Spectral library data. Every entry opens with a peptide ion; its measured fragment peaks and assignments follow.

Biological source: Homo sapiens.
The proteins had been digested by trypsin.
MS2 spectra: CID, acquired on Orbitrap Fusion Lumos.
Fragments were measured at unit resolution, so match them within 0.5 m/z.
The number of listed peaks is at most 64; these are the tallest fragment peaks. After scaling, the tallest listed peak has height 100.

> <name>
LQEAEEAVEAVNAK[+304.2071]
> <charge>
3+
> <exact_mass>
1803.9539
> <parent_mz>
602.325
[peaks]
242.11 ... 3 <b2>, 318.70 ... 11 <y3^2>, 359.68 ... 6, 368.19 ... 7 <y4^2>, 371.17 ... 3 <b3>, 388.27 ... 3, 395.30 ... 6, 403.82 ... 4 <y5^2>,
414.13 ... 5, 435.74 ... 3 <b8^2>, 442.17 ... 2 <b4>, 450.26 ... 6, 451.30 ... 85 <y1>, 452.37 ... 4 <y1 13C>, 459.56 ... 14, 468.20 ... 21 <y6^2>,
485.16 ... 3, 500.26 ... 14 <b9^2>, 509.25 ... 3, 511.18 ... 4, 517.83 ... 9 <y7^2>, 521.27 ... 3, 522.30 ... 35 <y2>, 535.78 ... 54 <b10^2>,
537.03 ... 2, 553.36 ... 5, 567.28 ... 2, 571.34 ... 10 <b5>, 576.03 ... 2, 580.27 ... 6, 581.42 ... 2, 584.16 ... 7,
585.25 ... 98 <b11^2>, 590.59 ... 11, 593.29 ... 4, 596.19 ... 2, 618.05 ... 7 <y9^2>, 619.31 ... 19 <y3-17>, 620.32 ... 2 <y3-17 13C>, 624.19 ... 4,
635.20 ... 4, 636.27 ... 56 <y3>, 637.32 ... 9 <y3 13C>, 639.83 ... 2, 642.27 ... 10 <b12^2>, 669.08 ... 3, 677.81 ... 100 <b13^2>, 679.19 ... 3,
693.28 ... 3, 700.20 ... 5 <b6>, 708.44 ... 2, 718.19 ... 10 <y11^2>, 735.36 ... 3 <y4>, 765.24 ... 2, 771.20 ... 8 <b7>, 773.61 ... 8,
782.36 ... 5 <y12^2>, 870.28 ... 23 <b8>, 871.49 ... 4, 999.33 ... 9 <b9>, 1070.44 ... 27 <b10>, 1071.57 ... 5 <b10 13C>, 1113.52 ... 2, 1169.51 ... 9 <b11>
//
Estimated confidence: 0.99

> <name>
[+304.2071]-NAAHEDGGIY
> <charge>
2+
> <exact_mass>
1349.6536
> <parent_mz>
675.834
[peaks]
230.17 ... 1, 315.18 ... 1, 321.29 ... 3, 335.83 ... 1, 343.17 ... 2, 349.67 ... 3, 414.18 ... 6 <b5^2>, 419.32 ... 1,
422.87 ... 1, 444.16 ... 1, 454.15 ... 1, 471.77 ... 18 <b6^2>, 490.26 ... 2, 500.18 ... 10 <b7^2>, 514.72 ... 4, 519.81 ... 2,
528.14 ... 4, 528.75 ... 97 <b8^2>, 529.68 ... 4, 533.18 ... 1, 561.24 ... 8 <b3>, 562.23 ... 3 <b3 13C>, 571.20 ... 58, 572.14 ... 2,
576.42 ... 4, 584.53 ... 1, 585.21 ... 100 <b9^2>, 586.04 ... 7, 594.10 ... 1, 609.18 ... 1, 615.34 ... 1, 625.73 ... 2,
635.37 ... 10, 645.53 ... 1, 649.06 ... 2, 651.28 ... 4, 652.99 ... 6, 655.09 ... 1, 657.61 ... 4, 659.12 ... 1,
660.99 ... 3, 664.30 ... 2, 666.83 ... 17 <precursor-18^2>, 698.29 ... 8 <b4>, 790.21 ... 5 <y7>, 827.28 ... 6 <b5>, 942.30 ... 2 <b6>, 1056.50 ... 2,
1193.63 ... 2, 1195.42 ... 3
//
Estimated confidence: 0.99

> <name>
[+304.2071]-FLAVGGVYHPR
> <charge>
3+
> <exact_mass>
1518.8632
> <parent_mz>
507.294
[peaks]
272.14 ... 32 <y2>, 281.06 ... 7, 286.76 ... 17 <y4^2>, 318.61 ... 8, 336.27 ... 11 <y5^2>, 364.74 ... 21 <y6^2>, 368.28 ... 18 <b4^2>, 393.38 ... 68 <y7^2>,
396.74 ... 30 <b5^2>, 409.19 ... 26 <y3>, 410.14 ... 4 <y3 13C>, 414.01 ... 4, 418.23 ... 4, 425.21 ... 29 <b6^2>, 442.79 ... 37 <y8^2>, 443.84 ... 4,
447.98 ... 5, 450.42 ... 4, 451.27 ... 8, 452.51 ... 8, 457.34 ... 6, 460.83 ... 9, 462.49 ... 5, 463.36 ... 5,
469.73 ... 4, 471.10 ... 4, 474.18 ... 3, 474.91 ... 20 <b7^2>, 478.11 ... 8 <y9^2>, 479.32 ... 5, 486.13 ... 6, 489.19 ... 37,
490.07 ... 5, 492.45 ... 7, 498.34 ... 12, 501.23 ... 27 <precursor-18^3>, 502.51 ... 5, 535.04 ... 4, 564.51 ... 3, 565.24 ... 21 <b2>,
572.19 ... 69 <y4>, 573.18 ... 13 <y4 13C>, 610.90 ... 4, 624.76 ... 47 <b9^2>, 635.20 ... 7, 636.25 ... 100 <b3>, 637.32 ... 20 <b3 13C>, 659.07 ... 5,
671.15 ... 9 <y5>, 672.17 ... 4 <y5 13C>, 680.20 ... 11, 681.60 ... 44, 682.82 ... 32, 728.44 ... 33 <y6>, 735.32 ... 37 <b4>, 736.33 ... 7 <b4 13C>,
785.26 ... 68 <y7>, 786.44 ... 12 <y7 13C>, 792.27 ... 14 <b5>, 849.37 ... 27 <b6>, 850.39 ... 7 <b6 13C>, 884.34 ... 4 <y8>, 948.52 ... 10 <b7>, 1111.60 ... 5 <b8>
//
Estimated confidence: 0.99